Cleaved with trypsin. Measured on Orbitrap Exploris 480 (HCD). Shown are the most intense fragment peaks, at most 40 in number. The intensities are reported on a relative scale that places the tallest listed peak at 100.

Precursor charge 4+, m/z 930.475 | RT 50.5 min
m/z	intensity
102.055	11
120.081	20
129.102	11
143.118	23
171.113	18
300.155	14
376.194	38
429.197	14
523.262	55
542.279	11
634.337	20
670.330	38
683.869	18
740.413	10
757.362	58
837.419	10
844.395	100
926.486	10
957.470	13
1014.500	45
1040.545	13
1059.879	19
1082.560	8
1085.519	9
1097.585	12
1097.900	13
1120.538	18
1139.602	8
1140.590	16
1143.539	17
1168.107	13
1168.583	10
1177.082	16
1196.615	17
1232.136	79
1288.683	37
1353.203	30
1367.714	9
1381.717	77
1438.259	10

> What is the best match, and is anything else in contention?
GLEEIAELQRQVIAEEDRPSAGALEGLSSFFGSGR [0.99]

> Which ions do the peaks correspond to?
* 102.055 = imm. E
* 120.081 = imm. F
* 143.118 = a2
* 171.113 = b2
* 300.155 = b3
* 376.194 = y4
* 429.197 = b4
* 523.262 = y5
* 542.279 = b5
* 634.337 = b11 2+
* 670.330 = y6
* 683.869 = b12 2+
* 740.413 = b13 2+
* 757.362 = y7
* 837.419 = b8-H2O
* 844.395 = y8
* 957.470 = y9
* 1014.500 = y10
* 1040.545 = b18 2+
* 1059.879 = y30 3+
* 1097.585 = y31 3+
* 1120.538 = y22 2+
* 1139.602 = b10
* 1140.590 = y32 3+
* 1143.539 = y11
* 1168.107 = b21 2+
* 1168.583 = y23-NH3 2+
* 1177.082 = y23 2+
* 1196.615 = b22 2+
* 1232.136 = b23 2+
* 1288.683 = b24 2+
* 1353.203 = b25 2+
* 1381.717 = b26 2+
* 1438.259 = b27 2+

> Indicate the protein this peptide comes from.
Ribonuclease PH (rph, B2UNC2), residues 236 to 270.